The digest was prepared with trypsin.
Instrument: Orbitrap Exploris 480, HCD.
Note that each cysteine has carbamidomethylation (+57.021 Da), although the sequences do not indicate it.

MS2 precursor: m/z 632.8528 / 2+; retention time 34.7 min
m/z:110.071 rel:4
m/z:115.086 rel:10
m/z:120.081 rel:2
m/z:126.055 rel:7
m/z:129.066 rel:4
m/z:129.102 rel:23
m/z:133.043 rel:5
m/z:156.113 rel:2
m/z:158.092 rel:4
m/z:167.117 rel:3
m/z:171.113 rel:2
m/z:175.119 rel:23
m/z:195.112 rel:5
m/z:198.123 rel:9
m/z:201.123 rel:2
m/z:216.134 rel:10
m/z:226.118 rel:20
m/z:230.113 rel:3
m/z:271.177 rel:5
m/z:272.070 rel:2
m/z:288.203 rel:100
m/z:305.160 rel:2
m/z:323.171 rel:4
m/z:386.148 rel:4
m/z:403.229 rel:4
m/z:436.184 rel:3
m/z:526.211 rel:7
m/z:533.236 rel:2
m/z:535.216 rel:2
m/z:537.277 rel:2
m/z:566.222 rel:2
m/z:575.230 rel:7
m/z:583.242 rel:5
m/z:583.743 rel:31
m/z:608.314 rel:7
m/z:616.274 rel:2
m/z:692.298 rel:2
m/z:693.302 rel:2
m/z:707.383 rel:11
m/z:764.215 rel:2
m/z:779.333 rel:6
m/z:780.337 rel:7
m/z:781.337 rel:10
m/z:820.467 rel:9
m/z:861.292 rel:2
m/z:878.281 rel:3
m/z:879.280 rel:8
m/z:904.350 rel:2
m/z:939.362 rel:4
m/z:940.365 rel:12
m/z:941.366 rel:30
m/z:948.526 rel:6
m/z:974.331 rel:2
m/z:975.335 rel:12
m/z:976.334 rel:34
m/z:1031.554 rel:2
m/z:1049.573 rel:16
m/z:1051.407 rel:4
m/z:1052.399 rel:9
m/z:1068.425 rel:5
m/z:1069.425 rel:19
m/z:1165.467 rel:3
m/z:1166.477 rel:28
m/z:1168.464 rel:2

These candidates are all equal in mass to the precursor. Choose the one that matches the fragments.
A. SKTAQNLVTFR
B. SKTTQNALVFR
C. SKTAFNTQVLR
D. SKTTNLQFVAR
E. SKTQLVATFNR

Choice E (SKTQLVATFNR).

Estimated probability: 99%
Ions assigned: 120.081 [imm. F], 158.092 [y1-NH3], 175.119 [y1], 198.123 [b2-H2O], 216.134 [b2], 537.277 [y4], 608.314 [y5], 707.383 [y6], 820.467 [y7], 948.526 [y8], 1031.554 [y9-H2O], 1049.573 [y9]